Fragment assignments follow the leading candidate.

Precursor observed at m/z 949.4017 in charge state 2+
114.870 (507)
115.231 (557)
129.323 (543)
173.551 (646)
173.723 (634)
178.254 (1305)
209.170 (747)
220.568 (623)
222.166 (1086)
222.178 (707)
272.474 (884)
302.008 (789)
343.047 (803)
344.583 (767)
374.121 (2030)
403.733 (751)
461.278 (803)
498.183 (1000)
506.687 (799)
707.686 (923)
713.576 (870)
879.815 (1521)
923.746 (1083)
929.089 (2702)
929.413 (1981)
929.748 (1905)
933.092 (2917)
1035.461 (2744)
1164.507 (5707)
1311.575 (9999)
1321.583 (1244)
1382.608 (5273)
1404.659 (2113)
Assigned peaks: 374.121 internal DEE, 461.278 y3, 498.183 b5-H2O, 1035.461 y8, 1164.507 y9, 1311.575 y10, 1382.608 y11
Sequences that fit:
1) AADEEAFEDNSEEYIR(+10.01) | 0.90
PTMs: a heavy SILAC label on R16 | Molecular formula: C73[13C]6H114N16[15N]4O34 | Monoisotopic mass: 1896.7889 Da | Precursor mass error: -0.0 ppm | Matched intensity: 48% | Bonds covered: 5 of 15 | Organism: Homo sapiens | Precursor neutral mass: 1896.789 Da | Order not fixed by the main ion series: A1-E5, D9-E13, Y14-R16

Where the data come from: The sample was taken from Homo sapiens. For digestion, trypsin was used. For these measurements the instrument was Orbitrap Fusion Lumos. Fragments with a clear isotope pattern were recalculated as singly charged ions.